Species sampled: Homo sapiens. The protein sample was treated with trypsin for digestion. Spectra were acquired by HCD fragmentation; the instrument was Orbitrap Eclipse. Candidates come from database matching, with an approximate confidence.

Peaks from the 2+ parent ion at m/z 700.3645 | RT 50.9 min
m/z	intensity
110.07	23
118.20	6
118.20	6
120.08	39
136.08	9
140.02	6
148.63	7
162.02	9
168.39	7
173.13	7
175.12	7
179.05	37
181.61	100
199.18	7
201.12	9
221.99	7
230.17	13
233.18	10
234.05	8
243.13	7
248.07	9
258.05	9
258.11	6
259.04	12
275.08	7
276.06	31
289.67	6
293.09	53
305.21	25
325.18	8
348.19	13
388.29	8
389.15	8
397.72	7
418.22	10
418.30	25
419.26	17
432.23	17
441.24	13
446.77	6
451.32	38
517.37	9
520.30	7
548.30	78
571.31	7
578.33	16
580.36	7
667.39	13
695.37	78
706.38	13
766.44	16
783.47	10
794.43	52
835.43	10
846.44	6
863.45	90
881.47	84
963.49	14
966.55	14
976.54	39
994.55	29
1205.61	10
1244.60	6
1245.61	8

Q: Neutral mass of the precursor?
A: The calculation (m/z − 1.00728) × 2 returns 1398.714 Da.

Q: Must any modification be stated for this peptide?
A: Yes, specifically a TMTpro tag on the N-terminus and carbamidomethylation on C9.

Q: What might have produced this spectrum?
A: [+304.2071]-NEFVSLINC[+57.0215], probability 0.99

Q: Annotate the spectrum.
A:
863.45 → b5-H2O
881.47 → b5
548.30 → b2
695.37 → b3
293.09 → y2
794.43 → b4
976.54 → b6-H2O
120.08 → immonium F
179.05 → y1
276.06 → y2-NH3
994.55 → b6
305.21 → whole tag
419.26 → b1
766.44 → a4
966.55 → a6
201.12 → int(SL)
389.15 → y3-NH3
520.30 → a2
275.08 → y2-H2O
173.13 → int(SL-CO)